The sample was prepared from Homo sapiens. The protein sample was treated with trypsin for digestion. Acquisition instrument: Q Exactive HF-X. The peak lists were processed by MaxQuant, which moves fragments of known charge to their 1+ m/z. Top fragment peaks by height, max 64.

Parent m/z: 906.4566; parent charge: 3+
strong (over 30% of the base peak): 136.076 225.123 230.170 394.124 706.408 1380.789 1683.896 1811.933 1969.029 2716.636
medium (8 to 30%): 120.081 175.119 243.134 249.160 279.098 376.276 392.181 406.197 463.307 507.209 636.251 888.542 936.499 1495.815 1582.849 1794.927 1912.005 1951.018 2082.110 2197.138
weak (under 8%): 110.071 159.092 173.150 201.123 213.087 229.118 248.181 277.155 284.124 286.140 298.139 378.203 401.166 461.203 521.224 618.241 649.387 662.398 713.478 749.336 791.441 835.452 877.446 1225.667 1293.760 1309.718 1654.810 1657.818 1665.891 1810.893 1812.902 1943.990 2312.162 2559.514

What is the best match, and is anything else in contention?
1. (+42.01)-SLYDDLGVETSDSK(+229.16)TEGWSK(+229.16) (99%)

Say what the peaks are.
y1 at 376.276; y2 at 463.307; y3 at 649.387; y4 at 706.408; y5 at 835.452; y6 at 936.499; y7 at 1293.760; y8 at 1380.789; y9 at 1495.815; y10 at 1582.849; y11 at 1683.896; y13 at 1912.005; y14 at 1969.029; y15 at 2082.110; y16 at 2197.138; y17 at 2312.162; b2 at 243.134; b3 at 406.197; b4 at 521.224; b5 at 636.251; b6 at 749.336; y11-H2O at 1665.891; y12-H2O at 1794.927; y14-H2O at 1951.018; b2-H2O at 225.123; b5-H2O at 618.241; a3 at 378.203; int DL-CO at 201.123; int DL at 229.118; int LY-CO at 249.160; int LY at 277.155; int YD at 279.098; int DLG at 286.140; int LYD at 392.181; int YDD at 394.124; int DDLG at 401.166; int LYDD at 507.209; Y immonium at 136.076; W immonium at 159.092; cleaved tag at 230.170